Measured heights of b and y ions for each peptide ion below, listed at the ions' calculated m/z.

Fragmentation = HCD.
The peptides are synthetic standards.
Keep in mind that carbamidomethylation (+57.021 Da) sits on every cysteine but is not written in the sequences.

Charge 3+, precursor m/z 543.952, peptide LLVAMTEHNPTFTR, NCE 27
<peaks>
227.175 <25> "b2"
326.244 <3> "b3"
397.281 <1> "b4"
423.235 <1> "y3"
436.722 <3> "y7²⁺"
501.244 <2> "y8²⁺"
551.767 <8> "y9²⁺"
617.288 <18> "y10²⁺"
621.336 <9> "y5"
652.806 <45> "y11²⁺"
702.340 <100> "y12²⁺"
735.378 <5> "y6"
758.882 <13> "y13²⁺"
872.437 <4> "y7"
1001.480 <2> "y8"
1102.528 <2> "y9"
</peaks>

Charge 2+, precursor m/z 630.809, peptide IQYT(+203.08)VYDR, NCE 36
<peaks>
175.119 <100> "y1"
242.150 <62> "b2"
290.146 <8> "y2"
405.213 <13> "b3"
453.209 <22> "y3"
552.278 <15> "y4"
856.405 <3> "y5"
1019.468 <18> "y6"
</peaks>

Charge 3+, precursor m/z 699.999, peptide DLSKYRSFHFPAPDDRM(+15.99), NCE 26
<peaks>
166.053 <4> "y1"
409.179 <20> "y7²⁺"
437.181 <8> "y3"
482.713 <8> "y8²⁺"
567.788 <28> "b9²⁺"
641.322 <100> "b10²⁺"
649.261 <16> "y5"
689.849 <4> "b11²⁺"
725.367 <12> "b12²⁺"
817.351 <56> "y7"
831.407 <8> "b14²⁺"
935.439 <4> "y15²⁺"
</peaks>

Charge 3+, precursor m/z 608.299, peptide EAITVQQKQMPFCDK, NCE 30
<peaks>
147.113 <8> "y1"
201.087 <23> "b2"
262.140 <7> "y2"
314.171 <2> "b3"
333.649 <17> "y5²⁺"
422.170 <19> "y3"
527.246 <4> "y8²⁺"
569.239 <10> "y4"
591.276 <5> "y9²⁺"
655.305 <16> "y10²⁺"
666.292 <100> "y5"
704.839 <32> "y11²⁺"
755.363 <62> "y12²⁺"
797.332 <20> "y6"
811.905 <22> "y13²⁺"
925.391 <11> "y7"
1053.486 <10> "y8"
1181.544 <5> "y9"
1309.603 <2> "y10"
</peaks>

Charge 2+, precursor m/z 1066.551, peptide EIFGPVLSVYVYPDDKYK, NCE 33
<peaks>
147.113 <4> "y1"
243.134 <25> "b2"
310.176 <6> "y2"
438.271 <12> "y3"
553.298 <19> "y4"
643.345 <5> "b6"
765.378 <100> "y6"
843.443 <4> "y14²⁺"
871.954 <5> "y15²⁺"
928.441 <54> "y7"
1027.510 <21> "y8"
1190.573 <54> "y9"
1289.641 <23> "y10"
1376.673 <47> "y11"
1489.757 <15> "y12"
1685.879 <4> "y14"
</peaks>

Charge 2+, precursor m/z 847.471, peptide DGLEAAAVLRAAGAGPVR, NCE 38
<peaks>
173.056 <3> "b2"
175.119 <47> "y1"
286.140 <21> "b3"
371.240 <4> "y3"
415.182 <10> "b4"
428.262 <4> "y4"
484.293 <3> "y10²⁺"
486.219 <7> "b5"
556.320 <7> "y6"
557.257 <10> "b6"
569.346 <3> "y12²⁺"
604.865 <3> "y13²⁺"
627.357 <8> "y7"
628.294 <8> "b7"
640.383 <33> "y14²⁺"
698.394 <24> "y8"
727.362 <4> "b8"
789.957 <100> "y17²⁺"
996.547 <3> "b10"
1195.643 <3> "b13"
1323.702 <9> "b15"
1519.823 <4> "b17"
</peaks>

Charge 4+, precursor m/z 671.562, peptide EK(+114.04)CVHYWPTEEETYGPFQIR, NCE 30
<peaks>
175.119 <10> "y1"
288.203 <6> "y2"
330.695 <37> "y5²⁺"
359.206 <12> "y6²⁺"
372.188 <2> "b2"
416.262 <8> "y3"
440.737 <7> "y7²⁺"
559.248 <5> "b7²⁺"
563.330 <16> "y4"
658.298 <8> "b9²⁺"
660.383 <73> "y5"
717.404 <100> "y6"
722.819 <15> "b10²⁺"
787.341 <23> "b11²⁺"
851.862 <14> "b12²⁺"
880.468 <40> "y7"
902.386 <13> "b13²⁺"
931.409 <7> "b6"
981.515 <10> "y8"
1110.558 <3> "y9"
1117.488 <19> "b7"
1156.526 <3> "y18²⁺"
</peaks>

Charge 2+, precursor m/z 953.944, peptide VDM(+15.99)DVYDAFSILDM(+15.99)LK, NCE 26
<peaks>
147.113 <3> "y1"
215.103 <2> "b2"
260.197 <3> "y2"
362.138 <25> "b3"
407.232 <9> "y3"
477.165 <57> "b4"
522.259 <17> "y4"
576.233 <44> "b5"
635.343 <28> "y5"
739.297 <14> "b6"
748.427 <12> "y6"
835.459 <41> "y7"
846.897 <3> "y14²⁺"
854.324 <9> "b7"
925.361 <8> "b8"
982.528 <38> "y8"
1053.565 <33> "y9"
1072.429 <8> "b9"
1168.592 <55> "y10"
1331.655 <100> "y11"
1430.724 <8> "y12"
1545.750 <6> "y13"
</peaks>

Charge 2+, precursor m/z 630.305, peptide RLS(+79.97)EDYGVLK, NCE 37
<peaks>
147.113 <100> "y1"
260.197 <85> "y2"
270.192 <23> "b2"
359.265 <5> "y3"
416.287 <10> "y4"
579.350 <21> "y5"
681.260 <33> "b5"
694.377 <2> "y6"
823.420 <3> "y7"
844.324 <8> "b6"
901.345 <48> "b7"
1000.414 <22> "b8"
1113.498 <2> "b9"
</peaks>

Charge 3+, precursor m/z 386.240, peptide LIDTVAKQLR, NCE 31
<peaks>
175.119 <17> "y1"
227.175 <4> "b2"
272.682 <5> "y4²⁺"
288.203 <7> "y2"
308.200 <13> "y5²⁺"
357.735 <16> "y6²⁺"
408.259 <20> "y7²⁺"
416.262 <27> "y3"
465.772 <33> "y8²⁺"
522.314 <15> "y9²⁺"
544.357 <40> "y4"
615.394 <100> "y5"
714.462 <28> "y6"
815.510 <13> "y7"
930.537 <11> "y8"
</peaks>

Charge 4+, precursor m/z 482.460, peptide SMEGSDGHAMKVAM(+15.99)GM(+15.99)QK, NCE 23
<peaks>
219.080 <15> "b2"
348.122 <3> "b3"
440.879 <4> "y12³⁺"
479.228 <3> "y4"
508.232 <3> "y14³⁺"
527.239 <38> "y15³⁺"
563.774 <4> "y10²⁺"
570.253 <100> "y16³⁺"
613.933 <6> "y17³⁺"
660.815 <2> "y12²⁺"
697.301 <2> "y6"
718.328 <2> "y13²⁺"
761.844 <2> "y14²⁺"
790.355 <3> "y15²⁺"
</peaks>

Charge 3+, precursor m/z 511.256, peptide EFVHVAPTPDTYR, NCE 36
<peaks>
175.119 <18> "y1"
277.118 <5> "b2"
326.158 <32> "y5²⁺"
338.182 <7> "y2"
342.179 <1> "b6²⁺"
439.230 <65> "y3"
513.246 <24> "b4"
554.257 <57> "y4"
612.314 <18> "b5"
651.310 <100> "y5"
683.351 <27> "b6"
752.357 <4> "y6"
849.410 <7> "y7"
920.447 <2> "y8"
</peaks>

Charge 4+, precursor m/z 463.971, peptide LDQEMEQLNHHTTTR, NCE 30
<peaks>
175.119 <49> "y1"
229.118 <42> "b2"
308.164 <18> "y5²⁺"
357.177 <27> "b3"
376.694 <30> "y6²⁺"
377.214 <24> "y3"
433.715 <44> "y7²⁺"
478.262 <50> "y4"
486.219 <39> "b4"
490.257 <79> "y8²⁺"
554.286 <52> "y9²⁺"
615.321 <68> "y5"
618.808 <79> "y10²⁺"
684.328 <100> "y11²⁺"
748.849 <85> "y12²⁺"
752.380 <29> "y6"
866.423 <17> "y7"
</peaks>